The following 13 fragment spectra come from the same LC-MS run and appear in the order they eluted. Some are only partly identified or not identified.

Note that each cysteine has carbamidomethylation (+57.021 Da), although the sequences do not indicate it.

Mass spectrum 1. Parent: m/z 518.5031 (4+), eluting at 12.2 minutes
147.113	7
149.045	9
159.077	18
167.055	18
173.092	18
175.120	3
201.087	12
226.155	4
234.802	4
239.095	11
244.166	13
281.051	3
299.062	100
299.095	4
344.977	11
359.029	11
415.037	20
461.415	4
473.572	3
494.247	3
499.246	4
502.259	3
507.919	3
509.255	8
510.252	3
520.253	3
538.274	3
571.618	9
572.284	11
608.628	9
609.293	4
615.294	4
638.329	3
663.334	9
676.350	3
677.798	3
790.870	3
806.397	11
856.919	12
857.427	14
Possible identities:
  SAAETSAQHAEKDNQMKPK (0.90)
Protein: Ankyrin-3 (ANK3, Q12955)
Order not shown by the fragments: S1-A2, A3-E4, S6-Q8, H9-K17
Peak assignments: 147.113 y1+, 244.166 y2+, 663.334 y11++, 806.397 y14++, 856.919 y15++, 571.618 y15+++, 159.077 b2+, 226.155 y2-H2O+, 857.427 y15++ M+1

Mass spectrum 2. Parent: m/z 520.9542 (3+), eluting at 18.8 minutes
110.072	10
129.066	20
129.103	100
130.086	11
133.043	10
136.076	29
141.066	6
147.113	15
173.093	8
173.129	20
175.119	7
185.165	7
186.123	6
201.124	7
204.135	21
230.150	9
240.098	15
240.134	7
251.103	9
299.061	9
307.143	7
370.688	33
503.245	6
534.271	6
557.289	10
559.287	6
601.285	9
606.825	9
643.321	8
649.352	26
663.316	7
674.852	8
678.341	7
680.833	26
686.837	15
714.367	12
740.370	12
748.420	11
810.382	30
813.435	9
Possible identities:
  LVKEDEVVSSEKAK (0.90)
Protein: Reticulon-4 (RTN4, Q9NQC3)
Order not shown by the fragments: L1-V2, K3-E6, S9-A13
Peak assignments: 147.113 y1+, 649.352 y6+, 748.420 y7+, 674.852 y12++, 714.367 b6+, 813.435 b7+, 129.103 y1-H2O+, 130.086 y1-NH3+, 201.124 y2-NH3+, 185.165 a2+

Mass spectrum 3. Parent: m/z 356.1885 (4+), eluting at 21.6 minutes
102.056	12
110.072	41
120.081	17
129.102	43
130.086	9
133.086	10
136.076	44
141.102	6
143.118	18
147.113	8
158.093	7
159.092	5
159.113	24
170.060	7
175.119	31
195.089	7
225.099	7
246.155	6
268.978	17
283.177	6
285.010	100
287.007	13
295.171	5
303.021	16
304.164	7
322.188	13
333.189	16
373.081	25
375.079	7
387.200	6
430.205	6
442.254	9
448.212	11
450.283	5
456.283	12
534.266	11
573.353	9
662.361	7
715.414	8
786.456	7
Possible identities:
  KHSLEVGHPDFR (0.50)
  HSLEVGHPDFRK (0.20)
  another sequence or form (0.30)
Another sequence also explains some of the peaks.
Peak assignments for the leading candidate: 175.119 y1+, 322.188 y2+, 534.266 y4+, 158.093 y1-NH3+, 102.056 Imm-E, 110.072 Imm-H, 120.081 Imm-F

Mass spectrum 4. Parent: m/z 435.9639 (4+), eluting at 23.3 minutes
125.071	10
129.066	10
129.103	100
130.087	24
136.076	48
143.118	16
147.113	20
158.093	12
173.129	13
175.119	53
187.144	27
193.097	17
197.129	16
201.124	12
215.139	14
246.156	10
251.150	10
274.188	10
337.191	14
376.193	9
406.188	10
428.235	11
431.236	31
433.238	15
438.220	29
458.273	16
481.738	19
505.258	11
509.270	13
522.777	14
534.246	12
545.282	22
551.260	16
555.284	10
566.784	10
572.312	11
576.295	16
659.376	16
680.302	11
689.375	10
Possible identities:
  [-17.0265]-QLKSDSHGPKEDGGFR (0.90)
Protein: Cytoskeleton-associated protein 4 (CKAP4, Q07065)
Order not shown by the fragments: Q1-D5, S6-H7, G8-K10, D12-F15
Peak assignments: 175.119 y1+, 551.260 y5+, 680.302 y6+, 481.738 y9++, 555.284 b5+, 158.093 y1-NH3+, 197.129 a2+

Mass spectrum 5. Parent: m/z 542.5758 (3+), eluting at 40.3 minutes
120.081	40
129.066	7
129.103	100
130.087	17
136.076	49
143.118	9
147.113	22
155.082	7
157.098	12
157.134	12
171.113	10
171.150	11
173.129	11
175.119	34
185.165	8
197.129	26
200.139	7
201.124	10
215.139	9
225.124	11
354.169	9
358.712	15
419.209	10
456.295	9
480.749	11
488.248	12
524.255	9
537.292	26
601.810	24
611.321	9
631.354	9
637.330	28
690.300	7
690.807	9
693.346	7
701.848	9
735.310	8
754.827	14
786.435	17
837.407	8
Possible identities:
  GVNLDHTDDDFYSK (0.60)
  another sequence or form (0.40)
Peak assignments: 147.113 y1+, 735.310 y12++, 157.098 b2+, 130.087 y1-NH3+, 129.103 a2+, 120.081 Imm-F, 136.076 Imm-Y

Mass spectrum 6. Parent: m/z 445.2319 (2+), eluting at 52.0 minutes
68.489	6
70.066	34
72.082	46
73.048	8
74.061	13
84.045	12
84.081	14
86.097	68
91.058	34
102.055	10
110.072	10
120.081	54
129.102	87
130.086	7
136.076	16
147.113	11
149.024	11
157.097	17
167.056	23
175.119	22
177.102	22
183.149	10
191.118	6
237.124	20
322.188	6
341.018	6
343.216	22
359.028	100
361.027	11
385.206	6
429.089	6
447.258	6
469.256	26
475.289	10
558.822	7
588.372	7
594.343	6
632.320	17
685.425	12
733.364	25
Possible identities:
  GVTYFFR (0.98)
Order not shown by the fragments: G1-V2
Peak assignments: 175.119 y1+, 322.188 y2+, 469.256 y3+, 632.320 y4+, 733.364 y5+, 157.097 b2+, 129.102 a2+, 72.082 Imm-V, 74.061 Imm-T, 120.081 Imm-F, 136.076 Imm-Y

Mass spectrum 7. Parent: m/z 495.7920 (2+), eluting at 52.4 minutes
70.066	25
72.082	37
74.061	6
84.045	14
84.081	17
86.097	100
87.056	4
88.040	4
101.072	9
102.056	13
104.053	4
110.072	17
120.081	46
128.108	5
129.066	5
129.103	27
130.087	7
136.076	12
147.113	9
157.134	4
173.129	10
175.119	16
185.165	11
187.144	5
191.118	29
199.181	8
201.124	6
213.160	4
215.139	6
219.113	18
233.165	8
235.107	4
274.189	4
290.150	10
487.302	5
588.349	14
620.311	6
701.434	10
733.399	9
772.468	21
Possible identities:
  AFALTLQAR (0.99)
Protein: Protocadherin gamma-B6 (PCDHGB6, Q9Y5F9)
Order not shown by the fragments: A1-F2, L6-A8
Peak assignments: 175.119 y1+, 487.302 y4+, 588.349 y5+, 701.434 y6+, 772.468 y7+, 219.113 b2+, 290.150 b3+, 191.118 a2+, 187.144 int. LT-CO, 215.139 int. LT, 74.061 Imm-T, 84.045 Imm-Q-NH3, 86.097 Imm-L/I, 101.072 Imm-Q, 120.081 Imm-F

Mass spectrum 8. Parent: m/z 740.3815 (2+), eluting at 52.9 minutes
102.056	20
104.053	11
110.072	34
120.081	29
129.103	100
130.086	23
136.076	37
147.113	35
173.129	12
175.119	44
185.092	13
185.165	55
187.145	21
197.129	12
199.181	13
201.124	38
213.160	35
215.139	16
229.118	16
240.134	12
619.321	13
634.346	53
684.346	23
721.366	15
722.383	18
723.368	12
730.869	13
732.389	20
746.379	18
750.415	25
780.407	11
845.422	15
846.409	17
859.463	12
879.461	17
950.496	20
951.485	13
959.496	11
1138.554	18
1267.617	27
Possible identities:
  IVEGMAEGGFTQIK (0.90)
Protein: Pikachurin (EGFLAM, Q63HQ2)
Order not shown by the fragments: I1-V2, G4-M5, G8-I13
Peak assignments: 147.113 y1+, 750.415 y7+, 879.461 y8+, 950.496 y9+, 1138.554 y11+, 213.160 b2+, 129.103 y1-H2O+, 130.086 y1-NH3+, 185.165 a2+, 102.056 Imm-E, 104.053 Imm-M, 120.081 Imm-F

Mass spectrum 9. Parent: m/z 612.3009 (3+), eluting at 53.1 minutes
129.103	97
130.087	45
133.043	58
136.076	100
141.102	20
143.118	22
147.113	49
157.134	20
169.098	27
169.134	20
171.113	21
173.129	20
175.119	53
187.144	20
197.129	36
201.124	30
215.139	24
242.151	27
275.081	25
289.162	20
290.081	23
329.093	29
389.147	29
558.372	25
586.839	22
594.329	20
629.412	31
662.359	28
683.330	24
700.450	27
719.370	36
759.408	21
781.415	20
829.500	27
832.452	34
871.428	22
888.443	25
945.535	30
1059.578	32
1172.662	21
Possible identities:
  GGCCEVITEEAAAALRK (0.99)
Protein: Probable E3 ubiquitin-protein ligase HECTD4 (HECTD4, Q9Y4D8)
Order not shown by the fragments: G1-C3, C4-V6, T8-E9, A13-R16
Peak assignments: 147.113 y1+, 558.372 y5+, 629.412 y6+, 700.450 y7+, 829.500 y8+, 1059.578 y10+, 1172.662 y11+, 586.839 y11++, 275.081 b3+, 129.103 y1-H2O+, 130.087 y1-NH3+, 389.147 int. CEV, 133.043 Imm-C(cam)

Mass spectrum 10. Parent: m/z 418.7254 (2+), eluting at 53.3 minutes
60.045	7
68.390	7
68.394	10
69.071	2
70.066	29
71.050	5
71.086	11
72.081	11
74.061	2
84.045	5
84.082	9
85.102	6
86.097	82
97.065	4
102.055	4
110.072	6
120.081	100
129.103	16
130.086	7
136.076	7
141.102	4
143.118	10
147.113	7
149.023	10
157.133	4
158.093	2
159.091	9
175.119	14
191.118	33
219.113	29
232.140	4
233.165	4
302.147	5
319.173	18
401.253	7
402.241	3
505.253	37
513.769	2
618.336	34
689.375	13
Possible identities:
  FALWSGR (0.99)
Order not shown by the fragments: none
Peak assignments: 175.119 y1+, 232.140 y2+, 319.173 y3+, 505.253 y4+, 618.336 y5+, 689.375 y6+, 219.113 b2+, 158.093 y1-NH3+, 302.147 y3-NH3+, 191.118 a2+, 60.045 Imm-S, 86.097 Imm-L/I, 120.081 Imm-F, 159.091 Imm-W

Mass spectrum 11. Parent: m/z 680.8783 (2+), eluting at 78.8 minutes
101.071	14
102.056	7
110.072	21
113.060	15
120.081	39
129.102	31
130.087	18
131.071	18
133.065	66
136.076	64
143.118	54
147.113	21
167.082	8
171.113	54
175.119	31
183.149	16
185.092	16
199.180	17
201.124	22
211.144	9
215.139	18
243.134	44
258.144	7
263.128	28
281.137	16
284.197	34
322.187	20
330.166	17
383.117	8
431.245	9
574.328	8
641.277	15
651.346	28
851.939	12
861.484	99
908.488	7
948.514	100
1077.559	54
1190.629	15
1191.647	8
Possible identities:
  GILESPISLEFR (0.99)
Protein: Cadherin EGF LAG seven-pass G-type receptor 3 (CELSR3, Q9NYQ7)
Order not shown by the fragments: G1-I2, P6-I7, S8-E10
Peak assignments: 175.119 y1+, 322.187 y2+, 651.346 y5+, 861.484 y7+, 431.245 y7++, 948.514 y8+, 1077.559 y9+, 171.113 b2+, 284.197 b3+, 143.118 a2+, 167.082 int. SP-H2O, 183.149 int. PI-CO, 185.092 int. SP, 201.124 int. IS, 211.144 int. PI, 215.139 int. LE-CO, 243.134 int. LE, 330.166 int. LES, 102.056 Imm-E, 120.081 Imm-F

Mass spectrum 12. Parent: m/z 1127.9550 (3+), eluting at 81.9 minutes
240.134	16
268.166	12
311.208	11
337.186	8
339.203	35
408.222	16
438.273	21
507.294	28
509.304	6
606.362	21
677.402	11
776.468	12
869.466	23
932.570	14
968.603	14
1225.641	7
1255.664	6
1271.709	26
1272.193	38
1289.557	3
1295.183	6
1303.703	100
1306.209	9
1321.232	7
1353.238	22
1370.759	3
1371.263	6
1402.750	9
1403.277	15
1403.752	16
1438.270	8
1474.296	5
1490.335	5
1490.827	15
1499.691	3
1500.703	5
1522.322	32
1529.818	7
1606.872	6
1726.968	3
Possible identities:
  VAPAPAAVVPPTGPGM[+15.9949]APVPTGVFTDIPISNIRR (0.60)
  another sequence or form (0.40)
Peak assignments: 968.603 y8+, 1303.703 y25++, 1353.238 y26++, 1402.750 y27++, 1438.270 y28++, 1522.322 y30++, 268.166 b3+, 339.203 b4+, 507.294 b6+, 677.402 b8+, 776.468 b9+, 1295.183 y25-NH3++, 1321.232 y26-CH4SO++, 1370.759 y27-CH4SO++, 1490.335 y30-CH4SO++, 311.208 a4+, 240.134 int. APA, 337.186 int. APAP, 408.222 int. PAPAA, 438.273 int. PAAVV, 1371.263 y27-CH4SO++ M+1, 1490.827 y30-CH4SO++ M+1

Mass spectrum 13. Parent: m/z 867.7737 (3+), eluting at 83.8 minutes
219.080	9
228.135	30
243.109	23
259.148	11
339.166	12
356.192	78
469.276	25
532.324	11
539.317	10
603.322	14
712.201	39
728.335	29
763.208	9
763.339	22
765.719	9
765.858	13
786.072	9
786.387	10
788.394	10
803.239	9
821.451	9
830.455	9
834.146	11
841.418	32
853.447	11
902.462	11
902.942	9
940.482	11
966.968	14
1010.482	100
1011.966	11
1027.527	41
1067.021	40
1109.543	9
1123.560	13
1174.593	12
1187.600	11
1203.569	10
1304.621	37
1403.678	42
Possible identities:
  INQLISETEAVVTNELEDGDRQK (0.90)
Order not shown by the fragments: I1-N2, E7-V11, N14-D18, G19-K23
Peak assignments: 603.322 y5+, 1203.569 y10+, 1304.621 y11+, 1403.678 y12+, 966.968 y17++, 1010.482 y18++, 1067.021 y19++, 1123.560 y20++, 1187.600 y21++, 228.135 b2+, 356.192 b3+, 469.276 b4+, 339.166 b3-NH3+, 243.109 int. NQ

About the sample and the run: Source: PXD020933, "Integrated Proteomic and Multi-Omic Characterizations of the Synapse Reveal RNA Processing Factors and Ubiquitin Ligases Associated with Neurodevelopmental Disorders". Organisms in this study: Homo sapiens and Mus musculus. The study maps the composition of the excitatory synapse by proteomics of postsynaptic density (PSD) preparations from human iPSC-derived induced neurons and third-trimester fetal human cortex. It also maps the interactors of the neurodevelopmental disorder proteins CUL3 and DDX3X by immunoprecipitation from adult mouse cortex, with IgG as control. Conditions of this sample: strain: hiPSC-derived induced neurons; material: induced neurons; time: 3 weeks; extract: postsynaptic density fraction. Cleaved with trypsin. Run on Q Exactive, fragmented with HCD.